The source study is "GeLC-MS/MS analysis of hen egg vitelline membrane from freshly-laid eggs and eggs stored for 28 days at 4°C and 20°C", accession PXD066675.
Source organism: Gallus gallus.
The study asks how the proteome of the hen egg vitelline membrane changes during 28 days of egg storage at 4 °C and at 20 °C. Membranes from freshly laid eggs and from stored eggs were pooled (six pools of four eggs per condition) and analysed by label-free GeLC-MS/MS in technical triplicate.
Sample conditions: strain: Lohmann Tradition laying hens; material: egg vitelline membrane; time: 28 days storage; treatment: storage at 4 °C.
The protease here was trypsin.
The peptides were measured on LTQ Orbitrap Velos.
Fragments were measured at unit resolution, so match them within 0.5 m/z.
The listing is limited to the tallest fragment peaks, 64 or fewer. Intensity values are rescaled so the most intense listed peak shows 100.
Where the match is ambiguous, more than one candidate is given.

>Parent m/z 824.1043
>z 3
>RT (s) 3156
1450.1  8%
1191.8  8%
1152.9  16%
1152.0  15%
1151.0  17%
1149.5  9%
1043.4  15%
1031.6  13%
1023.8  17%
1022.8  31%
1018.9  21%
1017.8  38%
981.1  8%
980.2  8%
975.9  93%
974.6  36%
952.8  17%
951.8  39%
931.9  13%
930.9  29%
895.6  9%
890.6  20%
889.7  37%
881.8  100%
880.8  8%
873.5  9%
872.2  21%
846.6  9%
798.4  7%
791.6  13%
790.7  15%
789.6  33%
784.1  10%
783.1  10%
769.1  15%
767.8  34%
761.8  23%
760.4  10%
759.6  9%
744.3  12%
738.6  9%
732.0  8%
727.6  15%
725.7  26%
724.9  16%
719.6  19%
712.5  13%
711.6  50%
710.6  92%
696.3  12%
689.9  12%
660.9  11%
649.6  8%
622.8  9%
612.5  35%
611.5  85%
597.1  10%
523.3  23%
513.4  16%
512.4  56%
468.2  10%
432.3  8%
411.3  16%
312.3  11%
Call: AVAGSHPVAVQC[+71.0371]QEAQLVVTVHR, fair
Interpreted peaks: 312.3 is y2 | 411.3 is y3 | 512.4 is y4 | 513.4 is y4 iso1 | 523.3 is b6 | 611.5 is y5 | 612.5 is y5 iso1 | 710.6 is y6 | 711.6 is y6 iso1 | 719.6 is b8 | 724.9 is b14²⁺ or y19³⁺ | 727.6 is y12²⁺ | 767.8 is y21³⁺ | 872.2 is b17-H2O²⁺ | 889.7 is b10 | 890.6 is b10 iso1 | 930.9 is b18²⁺ | 951.8 is y8 | 952.8 is y8 iso1 | 974.6 is y17²⁺ | 980.2 is b19²⁺ | 1017.8 is b11 | 1018.9 is b11 iso1 | 1022.8 is y9 | 1023.8 is y9 iso1 | 1043.4 is y18²⁺ | 1151.0 is y21²⁺